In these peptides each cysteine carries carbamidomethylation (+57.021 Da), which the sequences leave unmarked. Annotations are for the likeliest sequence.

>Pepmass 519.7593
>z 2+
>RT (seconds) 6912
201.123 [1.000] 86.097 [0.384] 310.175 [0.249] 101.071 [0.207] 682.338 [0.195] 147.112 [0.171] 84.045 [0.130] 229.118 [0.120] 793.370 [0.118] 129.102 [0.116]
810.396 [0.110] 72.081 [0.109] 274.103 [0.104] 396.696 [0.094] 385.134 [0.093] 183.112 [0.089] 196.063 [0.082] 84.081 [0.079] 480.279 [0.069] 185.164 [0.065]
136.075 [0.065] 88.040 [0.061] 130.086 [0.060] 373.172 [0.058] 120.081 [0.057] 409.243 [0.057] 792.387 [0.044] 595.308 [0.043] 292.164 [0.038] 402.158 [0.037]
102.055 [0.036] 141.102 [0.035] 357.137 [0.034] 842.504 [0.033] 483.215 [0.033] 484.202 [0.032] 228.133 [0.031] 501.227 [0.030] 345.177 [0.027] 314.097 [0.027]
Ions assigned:
ion	m/z
y1	147.112
y2	310.175
y3	409.243
y4	480.279
y5	595.308
y6	682.338
y7	810.396
b2	229.118
y1-H2O	129.102
y1-NH3	130.086
y2-H2O	292.164
y7-H2O	792.387
y7-NH3	793.370
y7-H2O 2+	396.696
a1	88.040
a2	201.123
internal-SDA	274.103
internal-SDAV	373.172
internal-QSDA	402.158
immonium V	72.081
immonium Q-NH3	84.045
immonium K-NH3	84.081
immonium L/I	86.097
immonium Q	101.071
immonium Y	136.075
Top candidate: DLQSDAVYK (confident)
Molecular formula: C45H71N11O17
Precursor error: +1.1 ppm
Bonds covered: 7 of 8
Protein match: Nebulin isoform X1 (neb, A0AC58GGB3)
Residues whose order the peaks leave open: D1-L2

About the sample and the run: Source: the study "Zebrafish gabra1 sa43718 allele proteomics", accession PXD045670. The specimen is from Danio rerio. Sample conditions: material: whole brain homogenate. Proteolysis was carried out with trypsin. Acquisition instrument: Q Exactive.